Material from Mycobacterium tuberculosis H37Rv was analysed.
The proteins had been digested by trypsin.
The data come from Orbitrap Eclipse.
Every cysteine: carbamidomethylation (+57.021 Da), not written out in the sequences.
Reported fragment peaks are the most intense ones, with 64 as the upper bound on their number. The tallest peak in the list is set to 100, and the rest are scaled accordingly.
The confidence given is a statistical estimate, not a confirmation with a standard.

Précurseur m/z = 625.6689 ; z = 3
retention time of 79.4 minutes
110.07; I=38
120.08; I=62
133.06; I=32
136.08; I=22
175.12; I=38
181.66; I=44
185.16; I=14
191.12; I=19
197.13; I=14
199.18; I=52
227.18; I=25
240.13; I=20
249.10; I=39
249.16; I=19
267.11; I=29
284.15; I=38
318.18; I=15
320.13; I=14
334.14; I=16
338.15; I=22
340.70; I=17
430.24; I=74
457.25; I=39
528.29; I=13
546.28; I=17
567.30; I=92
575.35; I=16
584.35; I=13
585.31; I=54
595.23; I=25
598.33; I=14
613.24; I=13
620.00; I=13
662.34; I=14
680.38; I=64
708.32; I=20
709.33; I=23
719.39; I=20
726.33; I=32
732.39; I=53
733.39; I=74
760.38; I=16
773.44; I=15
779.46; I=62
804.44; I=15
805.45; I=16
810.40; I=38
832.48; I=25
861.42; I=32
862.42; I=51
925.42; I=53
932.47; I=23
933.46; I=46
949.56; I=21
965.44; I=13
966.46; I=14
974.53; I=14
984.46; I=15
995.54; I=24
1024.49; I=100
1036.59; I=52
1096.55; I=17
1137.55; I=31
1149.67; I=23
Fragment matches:
175.12	y(1)
430.24	y(4)
567.30	y(5)
284.15	y(5) 2+
680.38	y(6)
340.70	y(6) 2+
779.46	y(7)
949.56	y(9)
1036.59	y(10)
1149.67	y(11)
575.35	y(11) 2+
267.11	b(2)
338.15	b(3)
613.24	b(6)
726.33	b(7)
1096.55	b(11)
249.10	b(2)-H2O
320.13	b(3)-H2O
595.23	b(6)-H2O
708.32	b(7)-H2O
965.44	b(10)-H2O
620.00	p-NH3 3+
110.07	H immonium
Best match: EHAM[Oxidation]GAILSGIVLHGPTR
Confidence: 99%
Next best: none
Elemental formula: C81H135N25O24S | Calculated monoisotopic mass: 1873.9833 Da | Precursor error: +0.9 ppm | Share of listed intensity explained: 39% | Cleavages seen: 11 of 17 | Protein: Transketolase (tkt, P9WG25) | Location: 441-458 | Neutral mass: 1873.985 Da
Probably co-isolated: IGFAEFGAPQGR, charge 2, m/z 625.32; its peaks: b(3) 318.18, y(4) 457.25, y(5) 528.29, y(6) 585.31, y(8) 861.42